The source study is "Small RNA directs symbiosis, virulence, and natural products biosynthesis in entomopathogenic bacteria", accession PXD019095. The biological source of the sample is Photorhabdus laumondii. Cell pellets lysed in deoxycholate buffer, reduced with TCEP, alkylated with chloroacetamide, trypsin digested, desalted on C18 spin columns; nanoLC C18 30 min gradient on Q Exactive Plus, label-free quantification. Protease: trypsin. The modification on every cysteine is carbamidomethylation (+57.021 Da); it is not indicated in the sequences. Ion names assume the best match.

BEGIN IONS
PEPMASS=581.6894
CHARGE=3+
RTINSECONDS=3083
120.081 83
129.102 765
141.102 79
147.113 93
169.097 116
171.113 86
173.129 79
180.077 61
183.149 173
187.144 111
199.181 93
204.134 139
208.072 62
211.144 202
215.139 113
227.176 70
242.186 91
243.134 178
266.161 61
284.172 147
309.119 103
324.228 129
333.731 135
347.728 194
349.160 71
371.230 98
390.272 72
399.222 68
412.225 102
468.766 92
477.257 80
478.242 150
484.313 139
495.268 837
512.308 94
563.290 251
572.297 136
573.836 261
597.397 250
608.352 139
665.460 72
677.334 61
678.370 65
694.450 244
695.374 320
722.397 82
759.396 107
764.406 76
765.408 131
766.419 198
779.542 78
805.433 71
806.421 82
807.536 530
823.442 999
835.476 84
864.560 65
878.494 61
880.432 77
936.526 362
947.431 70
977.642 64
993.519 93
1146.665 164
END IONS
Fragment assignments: 147.113 [y1 +K], 284.172 [y2 +H], 495.268 [y4 +PN], 608.352 [y5 +L], 766.419 [y7 +AS], 823.442 [y8 +G], 412.225 [y8²⁺], 936.526 [y9 +L], 468.766 [y9²⁺], 1146.665 [y11 +PL], 573.836 [y11²⁺], 242.186 [b2 +IK], 371.230 [b3 +E], 484.313 [b4 +L], 597.397 [b5 +L], 694.450 [b6 +P], 347.728 [b6²⁺], 807.536 [b7 +L], 977.642 [b9 +LG], 129.102 [y1-H2O], 266.161 [y2-H2O], 477.257 [y4-H2O], 478.242 [y4-NH3], 805.433 [y8-H2O], 806.421 [y8-NH3], 779.542 [a7], 171.113 [internal LG], 183.149 [internal LP-CO], 199.181 [internal LL-CO], 211.144 [internal LP], 215.139 [internal EL-CO], 227.176 [internal LL], 243.134 [internal EL], 324.228 [internal LLP], 349.160 [internal PNH]
Putative peptide: IKELLPLLGASLPNHK [near certain]
Elemental formula: C81H139N21O21
Calculated monoisotopic mass: 1742.0454 Da
Share of listed intensity explained: 71%
Backbone bonds with an ion: 12 of 15
Source protein: Uncharacterized protein (GPY51_18695, A0A6L9JNE2)
Neutral mass: 1742.046 Da